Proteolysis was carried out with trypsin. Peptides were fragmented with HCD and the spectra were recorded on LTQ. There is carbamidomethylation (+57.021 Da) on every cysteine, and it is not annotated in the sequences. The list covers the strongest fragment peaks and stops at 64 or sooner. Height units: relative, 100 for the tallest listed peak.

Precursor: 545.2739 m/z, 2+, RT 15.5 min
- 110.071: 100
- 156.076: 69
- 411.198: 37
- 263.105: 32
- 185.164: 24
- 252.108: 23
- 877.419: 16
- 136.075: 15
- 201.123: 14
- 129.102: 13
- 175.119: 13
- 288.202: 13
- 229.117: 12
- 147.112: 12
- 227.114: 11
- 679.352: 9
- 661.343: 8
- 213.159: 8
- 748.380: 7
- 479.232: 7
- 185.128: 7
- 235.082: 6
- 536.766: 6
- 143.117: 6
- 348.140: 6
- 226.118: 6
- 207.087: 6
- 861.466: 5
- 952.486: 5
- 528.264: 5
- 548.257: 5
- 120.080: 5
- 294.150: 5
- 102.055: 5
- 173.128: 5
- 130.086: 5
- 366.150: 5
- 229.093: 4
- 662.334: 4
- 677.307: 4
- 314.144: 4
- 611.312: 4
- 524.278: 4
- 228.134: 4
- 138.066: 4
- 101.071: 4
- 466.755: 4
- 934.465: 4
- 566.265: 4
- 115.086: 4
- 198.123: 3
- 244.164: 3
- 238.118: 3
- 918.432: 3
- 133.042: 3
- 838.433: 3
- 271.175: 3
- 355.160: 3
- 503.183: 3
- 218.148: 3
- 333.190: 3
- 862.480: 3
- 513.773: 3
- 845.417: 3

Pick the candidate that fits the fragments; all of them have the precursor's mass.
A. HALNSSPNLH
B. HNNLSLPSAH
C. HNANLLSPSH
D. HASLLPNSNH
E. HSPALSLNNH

The answer is B, HNNLSLPSAH.

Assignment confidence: firm, 99%
Annotation: 156.076 (y_1+) | 227.114 (y_2+) | 314.144 (y_3+) | 411.198 (y_4+) | 524.278 (y_5+) | 611.312 (y_6+) | 838.433 (y_8+) | 952.486 (y_9+) | 252.108 (b_2+) | 366.150 (b_3+) | 479.232 (b_4+) | 566.265 (b_5+) | 679.352 (b_6+) | 934.465 (b_9+) | 138.066 (y_1-H2O+) | 235.082 (b_2-NH3+) | 348.140 (b_3-H2O+) | 548.257 (b_5-H2O+) | 661.343 (b_6-H2O+) | 662.334 (b_6-NH3+) | 845.417 (b_8-H2O+) | 536.766 (precursor-NH3++) | 173.128 (internal LS-CO) | 201.123 (internal LS) | 228.134 (internal NL) | 229.093 (internal NN) | 110.071 (H immonium)